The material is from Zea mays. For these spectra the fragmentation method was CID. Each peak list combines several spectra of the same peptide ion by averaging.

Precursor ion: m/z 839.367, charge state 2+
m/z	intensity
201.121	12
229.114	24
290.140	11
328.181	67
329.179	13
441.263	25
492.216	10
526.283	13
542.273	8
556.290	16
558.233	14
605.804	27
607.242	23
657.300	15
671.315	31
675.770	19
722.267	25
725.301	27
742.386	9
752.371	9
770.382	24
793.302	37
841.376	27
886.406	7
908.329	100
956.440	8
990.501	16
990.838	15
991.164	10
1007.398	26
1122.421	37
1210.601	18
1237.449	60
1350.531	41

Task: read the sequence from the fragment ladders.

The precursor sits at m/z 839.367 with charge 2+, so the neutral mass is 1676.719 Da.

y ions: C-terminus first, starting mass water plus a proton (19.018):
y2 290.140: +271.122 = a gap consistent with D + R
y4 492.216: +202.076 = a gap consistent with A + M, or C + V, or D + S, or T + T
y5 607.242: +115.026 = D
y6 722.267: +115.025 = D
y7 793.302: +71.035 = A
y8 908.329: +115.027 = D
y9 1007.398: +99.069 = V
y10 1122.421: +115.023 = D
y11 1237.449: +115.028 = D
y12 1350.531: +113.082 = L/I
What remains between the final y ion and the whole peptide (MH+)? 327.20 = residues left unassigned

b series (read from the N-terminus; start 1.007, a proton):
b2 229.114: +228.107 = a gap consistent with D + L/I, or E + V, or M + P
b3 328.181: +99.067 = V
b4 441.263: +113.082 = L/I
b5 556.290: +115.027 = D
b6 671.315: +115.025 = D
b7 770.382: +99.067 = V
b9 956.440: +186.058 = a gap consistent with A + D, or E + G

Sequence with mass gaps: [228.107 Da]VLDDVDADD[202.076 Da][271.122 Da]. L is written for L/I.

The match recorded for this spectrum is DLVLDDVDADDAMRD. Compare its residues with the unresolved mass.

Gap 228.107 -> DL (228.111)
Gap 202.076 -> AM (202.078)
Gap 271.122 -> RD (271.128)
Peptide mass: 1676.720 Da (calculated).

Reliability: 99%
Labelled peaks: 201.121 = a2, 229.114 = b2, 290.140 = y2, 328.181 = b3, 329.179 = b3 isotope, 441.263 = b4, 492.216 = y4, 556.290 = b5, 607.242 = y5, 671.315 = b6, 675.770 = y12²⁺, 722.267 = y6, 725.301 = y13²⁺, 742.386 = a7, 752.371 = b7-H2O, 770.382 = b7, 793.302 = y7, 908.329 = y8, 956.440 = b9, 1007.398 = y9, 1122.421 = y10, 1237.449 = y11, 1350.531 = y12